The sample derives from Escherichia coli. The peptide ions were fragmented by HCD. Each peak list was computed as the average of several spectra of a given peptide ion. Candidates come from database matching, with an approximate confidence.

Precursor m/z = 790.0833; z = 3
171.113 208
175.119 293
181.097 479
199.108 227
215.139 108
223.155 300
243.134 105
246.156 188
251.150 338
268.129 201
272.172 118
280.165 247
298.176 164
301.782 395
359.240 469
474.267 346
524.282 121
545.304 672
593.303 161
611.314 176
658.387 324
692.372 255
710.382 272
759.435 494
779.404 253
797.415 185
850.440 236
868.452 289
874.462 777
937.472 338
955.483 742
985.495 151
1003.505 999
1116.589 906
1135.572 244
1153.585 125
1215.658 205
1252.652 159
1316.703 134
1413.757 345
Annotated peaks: 175.12: y1; 246.16: y2; 359.24: y3; 474.27: y4; 545.30: y5; 658.39: y6; 759.44: y7; 874.46: y8; 1003.51: y9; 1116.59: y10; 1215.66: y11; 1316.70: y12; 1413.76: y13; 251.15: b2; 524.28: b5; 611.31: b6; 710.38: b7; 797.42: b8; 868.45: b9; 955.48: b10; 1153.59: b12; 1252.65: b13; 985.50: y9-H2O; 593.30: b6-H2O; 692.37: b7-H2O; 779.40: b8-H2O; 850.44: b9-H2O; 937.47: b10-H2O; 1135.57: b12-H2O; 223.16: a2; 171.11: internal PT-CO; 181.10: internal PT-H2O; 199.11: internal PT; 215.14: internal TI; 243.13: internal LE; 280.17: internal PTV-H2O; 298.18: internal PTV
Assignment: HISVSSVSASPTVLEDTIADIAR
Probability correct: 0.99
Competing matches: n/a
Monoisotopic mass: 2367.2282 Da
Matched intensity: 94%